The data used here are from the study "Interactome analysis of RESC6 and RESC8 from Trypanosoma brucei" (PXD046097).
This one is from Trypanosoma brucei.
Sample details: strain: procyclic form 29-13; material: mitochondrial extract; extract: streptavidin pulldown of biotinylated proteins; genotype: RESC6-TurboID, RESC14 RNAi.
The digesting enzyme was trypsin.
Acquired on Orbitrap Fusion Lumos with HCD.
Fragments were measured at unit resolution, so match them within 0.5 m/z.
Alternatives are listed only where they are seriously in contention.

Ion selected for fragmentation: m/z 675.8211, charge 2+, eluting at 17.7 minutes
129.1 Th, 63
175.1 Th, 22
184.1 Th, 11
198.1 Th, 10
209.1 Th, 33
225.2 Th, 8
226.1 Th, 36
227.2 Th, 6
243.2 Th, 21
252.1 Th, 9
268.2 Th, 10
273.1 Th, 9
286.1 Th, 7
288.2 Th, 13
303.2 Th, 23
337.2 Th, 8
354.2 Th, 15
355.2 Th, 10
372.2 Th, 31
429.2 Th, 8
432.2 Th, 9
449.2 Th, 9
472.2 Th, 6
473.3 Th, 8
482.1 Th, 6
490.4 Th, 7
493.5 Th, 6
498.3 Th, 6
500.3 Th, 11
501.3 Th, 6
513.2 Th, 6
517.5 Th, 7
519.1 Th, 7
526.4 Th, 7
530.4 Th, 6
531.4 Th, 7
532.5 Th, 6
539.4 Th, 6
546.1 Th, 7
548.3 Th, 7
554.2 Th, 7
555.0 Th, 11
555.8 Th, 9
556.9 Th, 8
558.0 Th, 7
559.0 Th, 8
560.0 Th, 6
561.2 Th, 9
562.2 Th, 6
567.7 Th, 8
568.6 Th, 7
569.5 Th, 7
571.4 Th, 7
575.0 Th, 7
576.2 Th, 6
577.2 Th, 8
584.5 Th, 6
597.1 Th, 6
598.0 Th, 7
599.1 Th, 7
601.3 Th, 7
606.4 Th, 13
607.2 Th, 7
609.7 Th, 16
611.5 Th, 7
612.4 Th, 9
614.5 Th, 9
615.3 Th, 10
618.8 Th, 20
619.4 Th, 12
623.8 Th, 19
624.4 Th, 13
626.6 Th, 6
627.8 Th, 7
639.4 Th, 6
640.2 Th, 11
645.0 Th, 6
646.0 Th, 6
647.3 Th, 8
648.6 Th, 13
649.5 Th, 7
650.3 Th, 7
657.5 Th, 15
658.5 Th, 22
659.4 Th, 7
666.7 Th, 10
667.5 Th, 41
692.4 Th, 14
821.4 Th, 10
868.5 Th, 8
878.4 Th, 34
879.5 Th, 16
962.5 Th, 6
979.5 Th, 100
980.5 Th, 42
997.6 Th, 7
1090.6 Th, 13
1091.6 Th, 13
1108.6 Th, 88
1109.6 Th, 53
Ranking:
1) NKETGEMEEKR	99%
Molecular formula: C53H91N17O22S
Precursor mass error: +2.3 ppm
Share of listed intensity explained: 45%
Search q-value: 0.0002
Source protein: KOW domain-containing protein (Tb03.30P12.320, Q57ZE0)
Protein positions: 229-239
Assignments: 175.1 y1; 303.2 y2; 432.2 y3; 561.2 y4; 692.4 y5; 821.4 y6; 878.4 y7; 979.5 y8; 490.4 y8(2+); 1108.6 y9; 555.0 y9(2+); 618.8 y10(2+); 243.2 b2; 372.2 b3; 473.3 b4; 530.4 b5; 659.4 b6; 286.1 y2-NH3; 962.5 y8-NH3; 225.2 b2-H2O; 226.1 b2-NH3; 354.2 b3-H2O; 513.2 b5-NH3; 879.5 y7+i; 980.5 y8+i; 1109.6 y9+i